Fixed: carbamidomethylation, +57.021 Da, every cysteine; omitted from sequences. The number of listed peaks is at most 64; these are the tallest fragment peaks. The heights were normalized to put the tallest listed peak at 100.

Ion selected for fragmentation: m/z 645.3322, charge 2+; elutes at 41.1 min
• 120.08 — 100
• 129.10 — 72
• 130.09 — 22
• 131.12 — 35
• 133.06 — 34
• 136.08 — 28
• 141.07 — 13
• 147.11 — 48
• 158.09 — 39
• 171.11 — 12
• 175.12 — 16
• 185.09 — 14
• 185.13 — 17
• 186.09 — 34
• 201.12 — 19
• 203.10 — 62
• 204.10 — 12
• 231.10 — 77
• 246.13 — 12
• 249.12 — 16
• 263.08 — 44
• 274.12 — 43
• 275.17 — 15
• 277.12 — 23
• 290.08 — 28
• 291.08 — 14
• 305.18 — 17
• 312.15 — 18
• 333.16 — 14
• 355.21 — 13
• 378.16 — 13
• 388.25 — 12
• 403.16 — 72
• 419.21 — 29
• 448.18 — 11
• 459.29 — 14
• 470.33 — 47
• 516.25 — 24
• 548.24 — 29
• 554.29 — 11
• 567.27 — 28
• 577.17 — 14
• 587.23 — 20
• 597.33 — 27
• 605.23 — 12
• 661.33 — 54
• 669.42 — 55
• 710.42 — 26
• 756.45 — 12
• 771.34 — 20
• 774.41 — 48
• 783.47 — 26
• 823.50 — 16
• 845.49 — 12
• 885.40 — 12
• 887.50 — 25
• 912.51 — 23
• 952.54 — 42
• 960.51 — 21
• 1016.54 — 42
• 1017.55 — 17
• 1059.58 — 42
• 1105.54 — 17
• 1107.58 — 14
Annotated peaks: y1 +R (175.12); y3 +PM(ox) (419.21); y4 +E (548.24); y5 +I (661.33); y6 +L (774.41); y7 +L (887.50); y8 +E (1016.54); b2 +LC (274.12); b3 +E (403.16); b4 +L (516.25); y1-NH3 (158.09); y3-CH4SO (355.21); y5-CH4SO (597.33); y6-CH4SO (710.42); y7-CH4SO (823.50); y8-CH4SO (952.54); a2 (246.13)
Interpretation: LCELLIEPM(ox)R
Certainty: very strong, 99%
Close rivals: none in contention
Modifications: oxidation on M9; Calculated mass: 1288.6519 Da; Bond coverage: 7 of 9; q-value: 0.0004; Source protein: Protein Phosphatase Four Regulatory subunit (ppfr-2, P91198); Position in protein: 181-190; Taxon: Caenorhabditis elegans; Measured neutral mass: 1288.650 Da

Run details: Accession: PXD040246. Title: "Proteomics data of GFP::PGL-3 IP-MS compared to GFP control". Origin (species): Caenorhabditis elegans. Recorded for this sample: material: embryos; treatment: heat stress (26 °C); extract: GFP-Trap immunoprecipitation. The peptides result from digestion with trypsin. The instrument in this experiment was Orbitrap Exploris 480; ions were fragmented by HCD.